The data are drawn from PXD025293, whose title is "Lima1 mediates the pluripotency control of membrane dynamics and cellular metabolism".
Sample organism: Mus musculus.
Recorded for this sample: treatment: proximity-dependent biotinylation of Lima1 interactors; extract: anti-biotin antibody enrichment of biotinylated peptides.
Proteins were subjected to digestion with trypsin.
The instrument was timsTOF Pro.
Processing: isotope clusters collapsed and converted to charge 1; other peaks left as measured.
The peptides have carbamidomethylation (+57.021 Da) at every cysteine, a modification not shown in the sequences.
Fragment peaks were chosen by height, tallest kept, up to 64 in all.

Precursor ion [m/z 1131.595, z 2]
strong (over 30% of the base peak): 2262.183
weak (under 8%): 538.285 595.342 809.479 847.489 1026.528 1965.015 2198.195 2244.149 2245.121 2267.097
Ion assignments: 2262.183 (precursor), 847.489 (y7), 1026.528 (y19^2), 595.342 (b6), 1965.015 (y18), 538.285 (y4), 809.479 (b8)
Putative peptide: PLSPTVTLSM(ox)SADVPLVVEYK, probability 0.90
Formula: C102H168N22O33S; Bonds covered: 6 of 20; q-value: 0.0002; Protein: Proliferating cell nuclear antigen (Pcna, P17918); Protein positions: 220-240; Observed mass: 2261.175 Da; Cleavage: one end was not made by the enzyme; Order not fixed by the main ion series: P1-L2, P4-V6, T7-L8, S9-V14, P15-V17, V18-K21